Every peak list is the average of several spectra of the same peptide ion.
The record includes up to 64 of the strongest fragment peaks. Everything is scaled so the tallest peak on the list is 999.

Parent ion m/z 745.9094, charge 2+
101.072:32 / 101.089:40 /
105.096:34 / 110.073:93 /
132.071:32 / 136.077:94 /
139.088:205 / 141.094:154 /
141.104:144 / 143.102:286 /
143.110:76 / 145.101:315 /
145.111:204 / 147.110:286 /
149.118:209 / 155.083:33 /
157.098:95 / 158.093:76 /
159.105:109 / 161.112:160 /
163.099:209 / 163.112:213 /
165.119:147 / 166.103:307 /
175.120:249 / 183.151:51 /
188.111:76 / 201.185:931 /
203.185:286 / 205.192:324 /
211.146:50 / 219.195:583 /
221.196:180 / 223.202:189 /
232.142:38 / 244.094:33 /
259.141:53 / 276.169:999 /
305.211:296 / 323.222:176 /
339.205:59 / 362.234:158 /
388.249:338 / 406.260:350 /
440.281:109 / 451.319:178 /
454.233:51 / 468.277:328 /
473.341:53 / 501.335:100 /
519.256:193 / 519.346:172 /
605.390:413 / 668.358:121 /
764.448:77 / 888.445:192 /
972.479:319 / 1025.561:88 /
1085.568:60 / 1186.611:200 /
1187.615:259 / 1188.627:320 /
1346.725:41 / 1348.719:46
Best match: [iTRAQ8plex]-TIPLQDQDTR
How sure: high
Competing matches: nothing close
Modified residues: an iTRAQ 8-plex tag on the N-terminus
Elemental formula: C56[13C]7H107N18[15N]O22
Theoretical neutral mass: 1489.8043 Da
Intensity explained: 24%
Backbone bonds with an ion: 5 of 9
Residues whose order the peaks leave open: P3-D6, Q7-D8
Peak labels:
175.120,y1
276.169,y2
519.256,y4
972.479,y8
1085.568,y9
406.260,b1
519.346,b2
158.093,y1-17
259.141,y2-17
501.335,b2-18
339.205,internal-PLQ
454.233,internal-PLQD
101.072,immonium Q
305.211,intact tag

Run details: The sample under study is from Escherichia coli. Peptides were fragmented with HCD.